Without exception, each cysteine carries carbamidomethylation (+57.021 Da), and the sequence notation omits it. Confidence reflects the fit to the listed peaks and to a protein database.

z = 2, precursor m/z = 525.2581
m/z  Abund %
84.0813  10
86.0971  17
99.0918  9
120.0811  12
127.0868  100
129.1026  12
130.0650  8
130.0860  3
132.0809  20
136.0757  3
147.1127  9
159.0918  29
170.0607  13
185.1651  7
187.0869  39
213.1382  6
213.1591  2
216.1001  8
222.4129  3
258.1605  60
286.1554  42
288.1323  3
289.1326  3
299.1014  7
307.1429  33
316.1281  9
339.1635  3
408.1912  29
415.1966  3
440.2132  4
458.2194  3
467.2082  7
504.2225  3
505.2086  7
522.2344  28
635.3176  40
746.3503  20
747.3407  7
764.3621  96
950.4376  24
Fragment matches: 764.36 y6; 258.16 a2; 286.16 b2; 635.32 y5; 307.14 y2; 159.09 Imm-W; 408.19 y3; 522.23 y4; 950.44 y7; 746.35 y6-H2O; 86.10 Imm-L/I; 129.10 y1-H2O; 84.08 Imm-K-NH3; 147.11 y1; 316.13 int(WE); 216.10 int(NT); 467.21 y7-NH3++; 505.21 y4-NH3; 747.34 y6-NH3; 415.20 b3; 504.22 y4-H2O; 289.13 y2-H2O; 130.09 y1-NH3; 288.13 int(WE-CO)
Sequence: VWELNTCK
Conf.: secure, 99%
Not ruled out: none close
Modified residues: only the fixed ones; Chemical formula: C46H72N12O14S; Monoisotopic mass: 1048.5012 Da; Mass error: +0.5 ppm; Intensity explained: 68%; Cleavages seen: 7 of 7; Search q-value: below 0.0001; From protein: Uncharacterized protein (BJF96_g993, A0A2J8FT54); Location: 176-183; Species: Verticillium dahliae

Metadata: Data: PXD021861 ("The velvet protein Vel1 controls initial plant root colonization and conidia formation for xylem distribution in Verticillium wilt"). Sample from Verticillium dahliae JR2. The sample: strain: JR2; material: mycelium; medium: potato dextrose medium; time: 72 h growth; extract: GFP-Trap affinity pull-down. Protease used: trypsin. What were the spectra measured on? Q Exactive HF. These are deconvoluted peaks, so an ion of higher charge, the precursor included, can appear at its 1+ m/z.